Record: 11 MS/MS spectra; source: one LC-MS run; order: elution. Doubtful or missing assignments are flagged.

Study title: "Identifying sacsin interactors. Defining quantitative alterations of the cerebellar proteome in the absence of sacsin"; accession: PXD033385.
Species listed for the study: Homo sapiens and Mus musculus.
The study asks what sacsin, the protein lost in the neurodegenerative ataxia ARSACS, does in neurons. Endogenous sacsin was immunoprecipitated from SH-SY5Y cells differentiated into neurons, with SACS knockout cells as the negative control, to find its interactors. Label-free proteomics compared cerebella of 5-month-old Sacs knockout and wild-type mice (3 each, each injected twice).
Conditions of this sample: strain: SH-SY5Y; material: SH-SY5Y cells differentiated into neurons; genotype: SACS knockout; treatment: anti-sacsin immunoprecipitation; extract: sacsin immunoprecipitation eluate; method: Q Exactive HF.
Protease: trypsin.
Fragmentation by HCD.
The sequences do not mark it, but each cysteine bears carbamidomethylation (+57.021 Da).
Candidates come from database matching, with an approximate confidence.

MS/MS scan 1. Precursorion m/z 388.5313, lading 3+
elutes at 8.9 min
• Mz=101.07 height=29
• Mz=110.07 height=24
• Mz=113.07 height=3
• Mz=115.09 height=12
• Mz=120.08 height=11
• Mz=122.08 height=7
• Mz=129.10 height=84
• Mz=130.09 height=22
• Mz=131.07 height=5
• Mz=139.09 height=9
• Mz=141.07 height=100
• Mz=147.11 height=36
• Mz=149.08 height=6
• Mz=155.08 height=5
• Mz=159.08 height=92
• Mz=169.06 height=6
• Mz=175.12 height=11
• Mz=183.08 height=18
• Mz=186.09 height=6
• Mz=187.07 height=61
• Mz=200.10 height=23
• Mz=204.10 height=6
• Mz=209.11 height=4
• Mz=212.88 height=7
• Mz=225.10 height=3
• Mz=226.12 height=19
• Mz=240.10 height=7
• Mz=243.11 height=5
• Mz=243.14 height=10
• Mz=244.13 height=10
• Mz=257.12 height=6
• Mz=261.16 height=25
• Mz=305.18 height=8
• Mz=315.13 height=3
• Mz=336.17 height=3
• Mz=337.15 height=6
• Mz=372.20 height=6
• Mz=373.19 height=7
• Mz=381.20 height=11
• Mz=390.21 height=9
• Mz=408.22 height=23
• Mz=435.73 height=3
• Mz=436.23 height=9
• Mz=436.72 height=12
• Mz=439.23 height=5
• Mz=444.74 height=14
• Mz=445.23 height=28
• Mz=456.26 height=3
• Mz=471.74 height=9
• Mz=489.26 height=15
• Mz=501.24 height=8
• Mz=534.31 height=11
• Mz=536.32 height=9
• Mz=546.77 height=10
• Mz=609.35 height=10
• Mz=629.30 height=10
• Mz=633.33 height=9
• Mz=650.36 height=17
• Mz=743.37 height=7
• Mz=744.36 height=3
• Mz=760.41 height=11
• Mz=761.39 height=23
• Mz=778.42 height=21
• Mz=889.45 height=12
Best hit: ADAQQNKFNK - confident
Bond coverage: 8 of 9
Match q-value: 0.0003
From protein: Immunoglobulin G-binding protein A (spa, P38507)
Explained peaks: 101.07 -> imm(Q) | 120.08 -> imm(F) | 129.10 -> y1-H2O+ | 130.09 -> y1-NH3+ | 147.11 -> y1+ | 159.08 -> a2+ | 169.06 -> b2-H2O+ | 187.07 -> b2+ | 200.10 -> internal-AQ | 240.10 -> b3-H2O+ | 243.11 -> internal-QN | 243.14 -> y2-H2O+ | 244.13 -> y2-NH3+ | 257.12 -> internal-QQ | 261.16 -> y2+ | 315.13 -> internal-DAQ | 381.20 -> y6-NH3++ | 390.21 -> y3-H2O+ | 408.22 -> y3+ | 445.23 -> y7-NH3++ | 489.26 -> y8++ | 536.32 -> y4+ | 546.77 -> y9++ | 633.33 -> y5-NH3+ | 650.36 -> y5+ | 761.39 -> y6-NH3+ | 778.42 -> y6+ | 889.45 -> y7-NH3+

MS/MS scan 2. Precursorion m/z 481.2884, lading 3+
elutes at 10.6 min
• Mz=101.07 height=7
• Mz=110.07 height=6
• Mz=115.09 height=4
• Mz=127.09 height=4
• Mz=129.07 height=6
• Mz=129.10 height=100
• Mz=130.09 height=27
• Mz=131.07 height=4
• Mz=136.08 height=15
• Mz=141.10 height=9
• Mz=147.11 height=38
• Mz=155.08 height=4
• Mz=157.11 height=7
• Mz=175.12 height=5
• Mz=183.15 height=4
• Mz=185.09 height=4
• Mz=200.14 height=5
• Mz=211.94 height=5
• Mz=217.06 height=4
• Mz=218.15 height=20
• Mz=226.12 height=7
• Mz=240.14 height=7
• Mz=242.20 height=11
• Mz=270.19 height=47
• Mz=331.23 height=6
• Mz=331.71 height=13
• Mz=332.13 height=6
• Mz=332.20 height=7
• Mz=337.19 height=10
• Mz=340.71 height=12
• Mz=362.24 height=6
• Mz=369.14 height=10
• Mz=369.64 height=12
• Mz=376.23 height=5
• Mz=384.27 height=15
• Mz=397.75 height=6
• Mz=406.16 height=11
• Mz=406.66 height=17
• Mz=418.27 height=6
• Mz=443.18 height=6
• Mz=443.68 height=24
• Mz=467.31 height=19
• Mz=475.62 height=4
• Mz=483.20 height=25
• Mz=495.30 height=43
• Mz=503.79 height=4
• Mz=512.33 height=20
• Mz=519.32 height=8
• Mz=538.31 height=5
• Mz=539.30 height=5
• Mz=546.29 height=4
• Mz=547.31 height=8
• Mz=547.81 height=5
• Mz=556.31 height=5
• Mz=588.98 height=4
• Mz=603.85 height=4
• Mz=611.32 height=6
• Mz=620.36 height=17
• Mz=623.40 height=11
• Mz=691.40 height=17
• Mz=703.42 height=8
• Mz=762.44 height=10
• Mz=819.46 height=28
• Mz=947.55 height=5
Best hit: unknown

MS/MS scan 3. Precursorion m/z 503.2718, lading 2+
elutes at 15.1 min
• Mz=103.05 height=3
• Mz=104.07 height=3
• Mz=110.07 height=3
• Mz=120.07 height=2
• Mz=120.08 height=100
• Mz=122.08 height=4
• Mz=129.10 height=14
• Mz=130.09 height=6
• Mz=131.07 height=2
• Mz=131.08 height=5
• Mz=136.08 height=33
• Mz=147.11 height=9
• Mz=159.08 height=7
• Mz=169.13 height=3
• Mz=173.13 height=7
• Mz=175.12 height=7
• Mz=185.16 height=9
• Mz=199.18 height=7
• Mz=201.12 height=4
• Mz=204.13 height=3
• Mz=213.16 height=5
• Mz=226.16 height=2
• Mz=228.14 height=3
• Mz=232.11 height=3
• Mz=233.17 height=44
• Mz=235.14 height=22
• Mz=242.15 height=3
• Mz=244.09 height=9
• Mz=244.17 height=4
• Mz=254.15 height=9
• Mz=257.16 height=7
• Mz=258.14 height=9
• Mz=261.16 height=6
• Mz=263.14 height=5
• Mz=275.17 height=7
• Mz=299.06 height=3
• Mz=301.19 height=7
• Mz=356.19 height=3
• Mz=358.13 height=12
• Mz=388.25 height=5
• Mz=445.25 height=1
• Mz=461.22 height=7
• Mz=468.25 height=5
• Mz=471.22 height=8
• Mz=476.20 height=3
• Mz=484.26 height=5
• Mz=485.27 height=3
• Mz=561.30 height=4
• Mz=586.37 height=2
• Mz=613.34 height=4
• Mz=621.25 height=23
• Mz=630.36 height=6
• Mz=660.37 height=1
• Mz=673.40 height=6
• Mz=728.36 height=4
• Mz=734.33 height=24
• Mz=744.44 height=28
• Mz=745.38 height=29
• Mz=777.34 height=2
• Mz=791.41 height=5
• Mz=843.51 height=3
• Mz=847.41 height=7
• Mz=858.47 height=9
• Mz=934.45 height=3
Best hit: FLDQNLQK - fairly confident
Bond coverage: 6 of 7
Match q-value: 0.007
Explained peaks: 120.08 -> imm(F) | 129.10 -> y1-H2O+ | 130.09 -> y1-NH3+ | 147.11 -> y1+ | 228.14 -> internal-NL | 233.17 -> a2+ | 242.15 -> internal-LQ | 244.09 -> internal-DQ | 257.16 -> y2-H2O+ | 258.14 -> y2-NH3+ | 261.16 -> b2+ | 275.17 -> y2+ | 356.19 -> internal-QNL | 358.13 -> internal-DQN | 388.25 -> y3+ | 471.22 -> internal-LDQN | 485.27 -> y4-NH3+ | 613.34 -> y5-NH3+ | 630.36 -> y5+ | 728.36 -> y6-NH3+ | 745.38 -> y6+ | 858.47 -> y7+

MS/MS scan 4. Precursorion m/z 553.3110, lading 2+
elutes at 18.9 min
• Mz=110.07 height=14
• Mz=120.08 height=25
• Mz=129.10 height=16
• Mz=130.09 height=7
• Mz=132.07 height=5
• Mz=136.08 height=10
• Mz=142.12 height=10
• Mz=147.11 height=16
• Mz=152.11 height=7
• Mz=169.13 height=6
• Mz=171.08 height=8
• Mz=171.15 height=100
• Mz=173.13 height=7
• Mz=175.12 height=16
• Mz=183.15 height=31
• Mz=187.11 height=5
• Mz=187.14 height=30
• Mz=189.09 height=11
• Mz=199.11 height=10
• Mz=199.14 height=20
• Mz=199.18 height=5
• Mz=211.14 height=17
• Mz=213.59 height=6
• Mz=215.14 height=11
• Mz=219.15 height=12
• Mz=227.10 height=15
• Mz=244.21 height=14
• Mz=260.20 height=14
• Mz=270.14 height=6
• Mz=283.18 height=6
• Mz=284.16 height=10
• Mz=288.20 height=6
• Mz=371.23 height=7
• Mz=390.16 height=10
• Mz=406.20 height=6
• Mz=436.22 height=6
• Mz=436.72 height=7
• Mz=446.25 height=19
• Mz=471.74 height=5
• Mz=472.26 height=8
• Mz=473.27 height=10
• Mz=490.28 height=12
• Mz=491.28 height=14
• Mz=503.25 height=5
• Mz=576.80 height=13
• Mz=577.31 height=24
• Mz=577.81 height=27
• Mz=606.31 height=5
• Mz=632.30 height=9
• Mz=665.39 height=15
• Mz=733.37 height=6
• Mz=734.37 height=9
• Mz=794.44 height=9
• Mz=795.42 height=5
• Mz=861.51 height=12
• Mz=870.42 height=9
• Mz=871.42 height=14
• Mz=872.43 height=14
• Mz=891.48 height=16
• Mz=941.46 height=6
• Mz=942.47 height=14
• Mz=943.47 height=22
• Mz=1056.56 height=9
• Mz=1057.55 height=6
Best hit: LTPEYLELK - fairly confident
Bond coverage: 4 of 8
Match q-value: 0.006
Explained peaks: 129.10 -> y1-H2O+ | 130.09 -> y1-NH3+ | 136.08 -> imm(Y) | 147.11 -> y1+ | 187.14 -> a2+ | 215.14 -> b2+ | 260.20 -> y2+ | 371.23 -> y3-H2O+ | 446.25 -> y7++ | 665.39 -> y5+ | 891.48 -> y7+

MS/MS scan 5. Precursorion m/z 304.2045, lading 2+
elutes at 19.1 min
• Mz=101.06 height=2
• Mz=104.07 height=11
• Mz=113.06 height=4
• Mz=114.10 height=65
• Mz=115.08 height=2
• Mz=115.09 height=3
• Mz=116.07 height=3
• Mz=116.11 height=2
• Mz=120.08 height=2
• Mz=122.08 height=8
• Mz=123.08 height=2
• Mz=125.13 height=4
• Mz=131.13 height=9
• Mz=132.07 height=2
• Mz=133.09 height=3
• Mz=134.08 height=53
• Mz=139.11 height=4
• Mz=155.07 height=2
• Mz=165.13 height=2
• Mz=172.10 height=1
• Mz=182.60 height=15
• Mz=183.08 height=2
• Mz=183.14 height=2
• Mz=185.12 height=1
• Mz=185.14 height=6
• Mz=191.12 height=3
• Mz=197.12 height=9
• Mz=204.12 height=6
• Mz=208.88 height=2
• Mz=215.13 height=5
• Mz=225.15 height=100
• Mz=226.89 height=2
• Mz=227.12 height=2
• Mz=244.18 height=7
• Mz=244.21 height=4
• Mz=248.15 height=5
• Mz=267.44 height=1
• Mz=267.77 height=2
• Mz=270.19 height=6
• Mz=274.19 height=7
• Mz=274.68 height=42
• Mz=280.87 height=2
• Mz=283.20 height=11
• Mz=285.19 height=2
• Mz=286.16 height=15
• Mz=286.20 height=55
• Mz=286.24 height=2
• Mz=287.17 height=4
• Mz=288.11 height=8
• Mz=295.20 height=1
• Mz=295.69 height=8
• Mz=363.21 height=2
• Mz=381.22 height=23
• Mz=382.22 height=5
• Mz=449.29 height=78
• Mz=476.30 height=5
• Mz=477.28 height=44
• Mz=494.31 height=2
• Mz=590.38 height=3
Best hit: unknown

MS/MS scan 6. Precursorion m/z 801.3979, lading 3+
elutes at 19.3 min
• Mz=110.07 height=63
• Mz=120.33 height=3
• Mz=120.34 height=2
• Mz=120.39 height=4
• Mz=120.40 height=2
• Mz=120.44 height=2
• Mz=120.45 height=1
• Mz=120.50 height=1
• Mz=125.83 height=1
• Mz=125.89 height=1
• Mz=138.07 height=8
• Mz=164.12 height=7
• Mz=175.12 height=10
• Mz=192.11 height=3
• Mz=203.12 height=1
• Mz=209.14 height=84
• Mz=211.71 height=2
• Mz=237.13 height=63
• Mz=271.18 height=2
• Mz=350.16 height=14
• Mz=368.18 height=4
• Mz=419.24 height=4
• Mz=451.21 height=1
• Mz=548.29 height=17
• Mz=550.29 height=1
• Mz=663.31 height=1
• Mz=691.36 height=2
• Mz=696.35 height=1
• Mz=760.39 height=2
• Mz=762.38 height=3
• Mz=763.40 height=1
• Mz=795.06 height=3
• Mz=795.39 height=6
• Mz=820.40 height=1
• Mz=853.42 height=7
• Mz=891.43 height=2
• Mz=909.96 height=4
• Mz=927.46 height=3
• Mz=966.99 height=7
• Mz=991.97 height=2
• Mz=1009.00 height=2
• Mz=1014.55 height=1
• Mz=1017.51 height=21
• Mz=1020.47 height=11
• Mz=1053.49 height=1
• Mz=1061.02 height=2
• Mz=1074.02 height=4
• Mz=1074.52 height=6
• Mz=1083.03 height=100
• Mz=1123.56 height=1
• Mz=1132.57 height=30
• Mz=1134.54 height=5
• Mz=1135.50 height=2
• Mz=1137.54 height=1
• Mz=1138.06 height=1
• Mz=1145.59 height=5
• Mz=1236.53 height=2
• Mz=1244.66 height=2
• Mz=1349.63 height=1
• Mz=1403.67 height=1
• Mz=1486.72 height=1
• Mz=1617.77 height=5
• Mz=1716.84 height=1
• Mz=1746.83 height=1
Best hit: no reliable match

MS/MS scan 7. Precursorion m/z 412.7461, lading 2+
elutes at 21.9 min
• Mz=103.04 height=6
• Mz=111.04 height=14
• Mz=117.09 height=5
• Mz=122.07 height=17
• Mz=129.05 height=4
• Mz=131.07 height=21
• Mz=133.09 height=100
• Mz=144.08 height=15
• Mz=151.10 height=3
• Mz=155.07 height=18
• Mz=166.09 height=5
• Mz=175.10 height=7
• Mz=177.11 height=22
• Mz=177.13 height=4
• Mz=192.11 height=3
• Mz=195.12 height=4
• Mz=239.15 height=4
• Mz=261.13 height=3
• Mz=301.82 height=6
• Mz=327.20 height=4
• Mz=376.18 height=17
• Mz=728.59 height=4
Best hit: not identified

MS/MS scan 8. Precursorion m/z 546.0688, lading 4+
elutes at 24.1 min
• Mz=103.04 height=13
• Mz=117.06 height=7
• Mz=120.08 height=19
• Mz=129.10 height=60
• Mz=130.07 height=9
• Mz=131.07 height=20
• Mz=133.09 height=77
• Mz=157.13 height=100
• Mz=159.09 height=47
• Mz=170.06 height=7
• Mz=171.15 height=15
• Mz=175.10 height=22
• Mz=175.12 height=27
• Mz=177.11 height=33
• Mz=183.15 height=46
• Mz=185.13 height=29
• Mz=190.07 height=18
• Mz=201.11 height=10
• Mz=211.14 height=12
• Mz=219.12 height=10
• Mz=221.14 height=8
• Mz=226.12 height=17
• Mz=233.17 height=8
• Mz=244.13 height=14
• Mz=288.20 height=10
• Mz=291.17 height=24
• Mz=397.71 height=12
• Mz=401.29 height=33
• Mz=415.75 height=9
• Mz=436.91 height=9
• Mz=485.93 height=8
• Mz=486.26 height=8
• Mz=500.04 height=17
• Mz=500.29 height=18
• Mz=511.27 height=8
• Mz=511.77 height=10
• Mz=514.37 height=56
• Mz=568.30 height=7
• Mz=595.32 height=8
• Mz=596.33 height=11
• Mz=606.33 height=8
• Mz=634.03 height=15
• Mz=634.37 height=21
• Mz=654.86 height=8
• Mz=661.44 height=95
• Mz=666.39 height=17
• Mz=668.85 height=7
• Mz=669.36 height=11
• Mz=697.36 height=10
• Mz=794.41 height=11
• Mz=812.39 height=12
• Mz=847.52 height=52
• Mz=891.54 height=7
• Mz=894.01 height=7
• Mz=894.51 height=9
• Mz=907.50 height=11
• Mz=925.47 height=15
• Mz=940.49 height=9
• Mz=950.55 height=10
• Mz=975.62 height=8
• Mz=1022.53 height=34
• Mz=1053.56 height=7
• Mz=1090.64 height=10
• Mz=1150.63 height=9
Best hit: ALPIDRPNTLDKWFLILR - confident
Bond coverage: 11 of 17
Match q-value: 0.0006
From protein: Rho GTPase-activating protein 36 (ARHGAP36, Q6ZRI8)
Explained peaks: 120.08 -> imm(F) | 157.13 -> a2+ | 159.09 -> imm(W) | 175.12 -> y1+ | 183.15 -> internal-LP-CO | 185.13 -> b2+ | 211.14 -> internal-LP | 244.13 -> internal-DK | 288.20 -> y2+ | 401.29 -> y3+ | 415.75 -> y6-NH3++ | 500.04 -> y16++++ | 500.29 -> y16++++ M+1 | 514.37 -> y4+ | 596.33 -> y14+++ | 634.03 -> y15+++ | 634.37 -> y15+++ M+1 | 661.44 -> y5+ | 669.36 -> internal-PNTLDK | 847.52 -> y6+ | 894.01 -> y14++ | 894.51 -> y14++ M+1 | 950.55 -> y15++ | 975.62 -> y7+ | 1090.64 -> y8+

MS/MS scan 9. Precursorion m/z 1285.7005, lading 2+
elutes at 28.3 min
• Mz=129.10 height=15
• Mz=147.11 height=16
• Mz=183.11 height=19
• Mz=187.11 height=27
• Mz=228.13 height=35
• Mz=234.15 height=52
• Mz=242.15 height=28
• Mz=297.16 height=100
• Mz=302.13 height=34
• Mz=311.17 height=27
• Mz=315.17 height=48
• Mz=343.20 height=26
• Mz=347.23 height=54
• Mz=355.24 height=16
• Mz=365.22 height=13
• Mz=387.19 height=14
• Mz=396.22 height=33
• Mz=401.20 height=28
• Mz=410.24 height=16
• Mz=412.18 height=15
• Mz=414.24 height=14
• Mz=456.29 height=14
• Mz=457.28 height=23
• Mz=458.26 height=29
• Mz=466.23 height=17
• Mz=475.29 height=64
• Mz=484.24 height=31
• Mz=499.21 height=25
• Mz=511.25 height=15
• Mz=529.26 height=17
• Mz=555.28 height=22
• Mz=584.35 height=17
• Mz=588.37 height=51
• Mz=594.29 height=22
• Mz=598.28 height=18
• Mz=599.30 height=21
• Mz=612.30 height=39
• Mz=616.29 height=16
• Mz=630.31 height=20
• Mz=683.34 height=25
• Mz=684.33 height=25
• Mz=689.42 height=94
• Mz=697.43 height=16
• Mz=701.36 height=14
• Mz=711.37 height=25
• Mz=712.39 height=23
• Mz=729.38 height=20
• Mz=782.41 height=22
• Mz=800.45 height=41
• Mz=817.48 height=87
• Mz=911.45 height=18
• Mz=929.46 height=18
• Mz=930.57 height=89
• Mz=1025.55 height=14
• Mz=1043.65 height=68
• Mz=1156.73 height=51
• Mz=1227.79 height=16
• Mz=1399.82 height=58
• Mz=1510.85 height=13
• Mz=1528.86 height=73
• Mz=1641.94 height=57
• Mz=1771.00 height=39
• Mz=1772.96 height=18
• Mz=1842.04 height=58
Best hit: GAVSVDSLAELEDGALLLQTLQLSK - confident
Bond coverage: 21 of 24
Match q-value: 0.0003
From protein: Rho GTPase-activating protein 36 (ARHGAP36, Q6ZRI8)
Explained peaks: 129.10 -> y1-H2O+ | 147.11 -> y1+ | 187.11 -> internal-VS | 228.13 -> b3+ | 234.15 -> y2+ | 242.15 -> internal-LQ | 297.16 -> b4-H2O+ | 302.13 -> internal-SVD | 315.17 -> b4+ | 343.20 -> internal-LQT | 347.23 -> y3+ | 355.24 -> internal-LLQ | 387.19 -> internal-DSLA | 396.22 -> b5-H2O+ | 401.20 -> internal-VSVD | 414.24 -> b5+ | 457.28 -> y4-H2O+ | 458.26 -> y4-NH3+ | 475.29 -> y4+ | 511.25 -> b6-H2O+ | 529.26 -> b6+ | 588.37 -> y5+ | 598.28 -> b7-H2O+ | 616.29 -> b7+ | 689.42 -> y6+ | 711.37 -> b8-H2O+ | 729.38 -> b8+ | 782.41 -> b9-H2O+ | 800.45 -> y7-NH3+ | 817.48 -> y7+ | 911.45 -> b10-H2O+ | 929.46 -> b10+ | 930.57 -> y8+ | 1043.65 -> y9+ | 1156.73 -> y10+ | 1227.79 -> y11+ | 1399.82 -> y13+ | 1510.85 -> y14-H2O+ | 1528.86 -> y14+ | 1641.94 -> y15+ | 1771.00 -> y16+ | 1842.04 -> y17+

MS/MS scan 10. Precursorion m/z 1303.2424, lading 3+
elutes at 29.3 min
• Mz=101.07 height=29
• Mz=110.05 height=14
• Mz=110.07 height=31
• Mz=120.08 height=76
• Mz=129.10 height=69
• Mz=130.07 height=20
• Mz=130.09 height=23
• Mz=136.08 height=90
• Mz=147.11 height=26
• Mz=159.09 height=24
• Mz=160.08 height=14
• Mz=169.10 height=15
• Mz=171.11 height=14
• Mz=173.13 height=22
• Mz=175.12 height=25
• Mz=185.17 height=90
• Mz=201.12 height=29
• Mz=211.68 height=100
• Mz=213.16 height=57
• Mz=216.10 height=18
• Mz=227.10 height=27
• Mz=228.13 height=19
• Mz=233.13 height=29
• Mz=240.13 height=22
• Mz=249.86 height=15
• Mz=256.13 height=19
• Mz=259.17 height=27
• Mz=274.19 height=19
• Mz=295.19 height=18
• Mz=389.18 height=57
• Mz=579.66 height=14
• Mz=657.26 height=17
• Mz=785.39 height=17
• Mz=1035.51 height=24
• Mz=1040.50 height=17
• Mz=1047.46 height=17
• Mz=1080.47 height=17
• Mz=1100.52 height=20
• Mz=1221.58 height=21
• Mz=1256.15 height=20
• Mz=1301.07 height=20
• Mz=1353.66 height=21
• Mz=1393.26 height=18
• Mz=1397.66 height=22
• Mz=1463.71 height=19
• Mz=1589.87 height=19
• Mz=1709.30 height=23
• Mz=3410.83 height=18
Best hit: unidentified

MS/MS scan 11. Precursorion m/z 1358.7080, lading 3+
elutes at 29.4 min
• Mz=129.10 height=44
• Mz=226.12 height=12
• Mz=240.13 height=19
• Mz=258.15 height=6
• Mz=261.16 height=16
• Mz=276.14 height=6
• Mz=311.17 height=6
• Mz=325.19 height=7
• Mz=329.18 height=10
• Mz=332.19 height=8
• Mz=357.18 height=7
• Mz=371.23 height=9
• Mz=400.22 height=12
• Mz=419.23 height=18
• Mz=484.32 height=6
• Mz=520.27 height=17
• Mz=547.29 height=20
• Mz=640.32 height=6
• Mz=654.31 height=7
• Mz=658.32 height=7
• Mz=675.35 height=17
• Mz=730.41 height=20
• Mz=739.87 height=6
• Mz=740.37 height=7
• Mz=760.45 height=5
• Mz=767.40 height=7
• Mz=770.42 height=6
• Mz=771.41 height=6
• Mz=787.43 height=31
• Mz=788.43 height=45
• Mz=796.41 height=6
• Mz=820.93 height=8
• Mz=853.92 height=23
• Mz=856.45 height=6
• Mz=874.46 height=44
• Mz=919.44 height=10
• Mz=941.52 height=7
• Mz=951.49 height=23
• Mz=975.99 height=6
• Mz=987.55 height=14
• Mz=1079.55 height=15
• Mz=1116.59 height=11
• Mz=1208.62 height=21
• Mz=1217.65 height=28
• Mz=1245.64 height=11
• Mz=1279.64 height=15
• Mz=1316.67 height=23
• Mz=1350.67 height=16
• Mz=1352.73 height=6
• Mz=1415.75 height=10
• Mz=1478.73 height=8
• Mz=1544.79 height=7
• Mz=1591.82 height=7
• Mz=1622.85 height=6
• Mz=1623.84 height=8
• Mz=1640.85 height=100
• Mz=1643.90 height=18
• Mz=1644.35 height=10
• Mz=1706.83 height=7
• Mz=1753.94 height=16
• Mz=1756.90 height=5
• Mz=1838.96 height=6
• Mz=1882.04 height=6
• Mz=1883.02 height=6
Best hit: KAEAFQLYQEAAQLDMLLEKLPQVAEEISGPLTSANK - confident
Bond coverage: 29 of 36
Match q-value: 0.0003
From protein: Flotillin-1 (FLOT1, O75955)
Explained peaks: 129.10 -> y1-H2O+ | 226.12 -> internal-PQ | 240.13 -> internal-EK-H2O | 258.15 -> internal-EK | 261.16 -> y2+ | 276.14 -> internal-FQ | 311.17 -> b3-H2O+ | 325.19 -> internal-PQV | 329.18 -> b3+ | 332.19 -> y3+ | 357.18 -> internal-QLD | 371.23 -> internal-LEK | 400.22 -> b4+ | 419.23 -> y4+ | 484.32 -> internal-LLEK | 520.27 -> y5+ | 547.29 -> b5+ | 640.32 -> b11++ | 654.31 -> internal-PQVAEE | 658.32 -> b6-NH3+ | 675.35 -> b6+ | 730.41 -> y7+ | 739.87 -> b13++ | 740.37 -> b13++ M+1 | 770.42 -> b7-H2O+ | 771.41 -> b7-NH3+ | 787.43 -> y8+ | 788.43 -> b7+ | 796.41 -> b14++ | 820.93 -> y16++ | 853.92 -> b15++ | 856.45 -> y9-H2O+ | 874.46 -> y9+ | 919.44 -> b16++ | 941.52 -> y18++ | 951.49 -> b8+ | 975.99 -> b17++ | 987.55 -> y10+ | 1079.55 -> b9+ | 1116.59 -> y11+ | 1217.65 -> b21++ | 1245.64 -> y12+ | 1279.64 -> b11+ | 1316.67 -> y13+ | 1350.67 -> b12+ | 1415.75 -> y14+ | 1478.73 -> b13+ | 1591.82 -> b14+ | 1622.85 -> y16-H2O+ | 1623.84 -> y16-NH3+ | 1640.85 -> y16+ | 1644.35 -> b29++ | 1706.83 -> b15+ | 1753.94 -> y17+ | 1882.04 -> y18+